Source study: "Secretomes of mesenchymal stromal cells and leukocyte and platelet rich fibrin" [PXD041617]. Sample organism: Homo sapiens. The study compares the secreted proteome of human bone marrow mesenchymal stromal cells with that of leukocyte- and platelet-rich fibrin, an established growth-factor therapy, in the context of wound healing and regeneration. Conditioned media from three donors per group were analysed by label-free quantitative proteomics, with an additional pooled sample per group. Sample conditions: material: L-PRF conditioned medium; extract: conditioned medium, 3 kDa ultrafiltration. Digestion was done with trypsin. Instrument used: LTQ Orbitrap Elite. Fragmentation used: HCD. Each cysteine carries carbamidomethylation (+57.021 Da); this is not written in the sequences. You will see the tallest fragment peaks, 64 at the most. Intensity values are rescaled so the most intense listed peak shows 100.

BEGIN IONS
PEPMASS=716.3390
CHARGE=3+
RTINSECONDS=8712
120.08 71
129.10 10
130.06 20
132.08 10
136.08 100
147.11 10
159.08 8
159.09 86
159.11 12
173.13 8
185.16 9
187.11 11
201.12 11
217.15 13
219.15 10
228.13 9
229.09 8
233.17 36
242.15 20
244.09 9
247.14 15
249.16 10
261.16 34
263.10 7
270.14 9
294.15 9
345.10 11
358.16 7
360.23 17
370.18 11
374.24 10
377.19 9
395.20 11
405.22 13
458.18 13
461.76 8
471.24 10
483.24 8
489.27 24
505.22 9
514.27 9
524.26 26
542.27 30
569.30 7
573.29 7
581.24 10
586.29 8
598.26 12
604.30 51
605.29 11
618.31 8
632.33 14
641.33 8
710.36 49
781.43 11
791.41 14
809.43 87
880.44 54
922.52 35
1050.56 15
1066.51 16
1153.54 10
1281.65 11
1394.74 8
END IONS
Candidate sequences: {"FLVFDENESWYLDDNIK": "99%"}
Formula: C100H139N21O32 | Theoretical neutral mass: 2145.9895 Da | Precursor mass error: +2.6 ppm | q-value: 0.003 | Protein: Ceruloplasmin (CP, P00450) | Residues: 920-936 | Cleavage: one end was not made by the enzyme
Labelled peaks: 136.08 imm(Y), 159.09 imm(W), 120.08 imm(F), 880.44 y7, 604.30 y5, 233.17 a2, 261.16 b2, 489.27 y4, 360.23 b3, 1066.51 y8, 247.14 int VF, 458.18 int LDDN, 345.10 int DDN, 1153.54 y9, 374.24 y3, 147.11 y1, 129.10 y1-H2O, 219.15 int VF-CO, 244.09 int EN, 228.13 int NI, 586.29 y5-H2O, 263.10 int FD